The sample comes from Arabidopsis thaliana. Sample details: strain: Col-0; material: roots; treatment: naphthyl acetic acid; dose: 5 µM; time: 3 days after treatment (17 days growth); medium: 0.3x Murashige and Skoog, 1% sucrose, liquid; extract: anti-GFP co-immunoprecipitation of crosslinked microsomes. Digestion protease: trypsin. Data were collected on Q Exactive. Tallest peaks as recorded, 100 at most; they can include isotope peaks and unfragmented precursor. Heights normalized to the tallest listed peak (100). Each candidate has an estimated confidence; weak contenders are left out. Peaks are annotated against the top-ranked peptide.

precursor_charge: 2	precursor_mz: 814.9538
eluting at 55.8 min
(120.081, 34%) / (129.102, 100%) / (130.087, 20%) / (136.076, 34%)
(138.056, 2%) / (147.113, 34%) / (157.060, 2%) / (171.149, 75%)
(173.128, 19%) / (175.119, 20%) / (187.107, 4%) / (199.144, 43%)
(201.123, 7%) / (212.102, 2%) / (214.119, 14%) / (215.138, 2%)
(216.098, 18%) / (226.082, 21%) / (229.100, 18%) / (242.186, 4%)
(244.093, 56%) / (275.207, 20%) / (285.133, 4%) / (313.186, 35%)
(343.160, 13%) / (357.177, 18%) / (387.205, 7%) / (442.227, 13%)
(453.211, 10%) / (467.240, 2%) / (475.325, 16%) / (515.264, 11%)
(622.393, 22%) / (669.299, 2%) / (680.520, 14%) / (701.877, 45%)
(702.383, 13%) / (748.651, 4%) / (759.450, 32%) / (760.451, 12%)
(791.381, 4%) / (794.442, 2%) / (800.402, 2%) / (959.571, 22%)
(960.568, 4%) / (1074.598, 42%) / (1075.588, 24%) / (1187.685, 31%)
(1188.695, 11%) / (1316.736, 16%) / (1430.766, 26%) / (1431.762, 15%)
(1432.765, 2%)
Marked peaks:
- 120.081: imm F
- 129.102: y1-H2O
- 130.087: y1-NH3
- 147.113: y1
- 171.149: a2
- 173.128: int SI-CO
- 199.144: b2
- 201.123: int SI
- 214.119: int VN
- 216.098: int NE-CO
- 226.082: int NE-H2O
- 242.186: int LK
- 244.093: int NE
- 275.207: y2
- 285.133: int HF
- 313.186: b3
- 343.160: int VNE
- 357.177: int NEL
- 442.227: b4
- 453.211: int DSIH
- 475.325: y4
- 622.393: y5
- 759.450: y6
- 760.451: y6 isotope
- 959.571: y8
- 960.568: y8 isotope
- 1074.598: y9
- 1187.685: y10
- 1188.695: y10 isotope
- 1316.736: y11
- 1430.766: y12
- 1431.762: y12 isotope
- 1432.765: y12 2nd isotope
Assignment: VVNELDSIHFSLKK 0.99
Modified residues: none
Formula: C74H121N19O22
Error: -0.2 ppm
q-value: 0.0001
Measured neutral mass: 1627.893 Da